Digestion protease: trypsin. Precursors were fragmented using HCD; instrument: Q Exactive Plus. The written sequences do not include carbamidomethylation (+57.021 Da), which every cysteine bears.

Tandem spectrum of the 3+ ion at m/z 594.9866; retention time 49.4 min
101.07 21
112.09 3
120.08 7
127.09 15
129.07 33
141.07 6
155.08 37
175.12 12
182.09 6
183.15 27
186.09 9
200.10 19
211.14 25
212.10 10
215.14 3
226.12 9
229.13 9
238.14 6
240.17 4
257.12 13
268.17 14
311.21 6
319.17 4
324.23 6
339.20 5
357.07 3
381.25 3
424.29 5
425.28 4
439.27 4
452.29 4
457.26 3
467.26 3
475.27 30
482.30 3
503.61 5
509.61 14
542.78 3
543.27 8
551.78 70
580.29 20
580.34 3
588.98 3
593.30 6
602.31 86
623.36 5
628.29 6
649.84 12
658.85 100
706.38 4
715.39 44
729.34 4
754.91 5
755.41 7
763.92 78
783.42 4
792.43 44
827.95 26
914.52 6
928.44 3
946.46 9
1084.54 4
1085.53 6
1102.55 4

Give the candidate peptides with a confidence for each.
GAAGPLLTPSQSLDGSRR
Posterior probability: 99%

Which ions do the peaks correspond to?
y12 2+ (658.85); y11 2+ (602.31); y14 2+ (763.92); y10 2+ (551.78); y15 2+ (792.43); y13 2+ (715.39); int GP (155.08); b2 (129.07); y4 (475.27); int PL-CO (183.15); y16 2+ (827.95); int PL (211.14); a2 (101.07); b3 (200.10); int GP-CO (127.09); int GPL (268.17); b4 (257.12); y12-H2O 2+ (649.84); y1 (175.12); a4 (229.13); int AGP (226.12); y10-NH3 2+ (543.27); y14-NH3 2+ (755.41); y10-NH3 (1085.53); b3-H2O (182.09); y4 2+ (238.14); y11-H2O 2+ (593.30); int PLL (324.23); int PSQSLD (628.29); int AGPL (339.20); y14-H2O 2+ (754.91); y13-H2O 2+ (706.38); int PLLT (425.28); y10-H2O (1084.54); y10 (1102.55); y15-H2O 2+ (783.42); a6 (439.27); immonium R-NH3 (112.09); int LT (215.14); b6 (467.26); y10-H2O 2+ (542.78); int GPLL (381.25); precursor-H2O 3+ (588.98); b7 (580.34); y4-H2O (457.26)

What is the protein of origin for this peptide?
Potassium channel tetramerization domain containing 12 (KCTD12, A0A8W4FMQ4), residues 190 to 207 (other genes whose proteins hold it: 2).

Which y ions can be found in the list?
y1, y4, y10, y11, y12, y13, y14, y15 and y16.

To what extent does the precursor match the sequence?
Taking 594.9867 as the calculated m/z, the error equals -0.2 ppm.

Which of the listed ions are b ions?
b2, b3, b4, b6 and b7.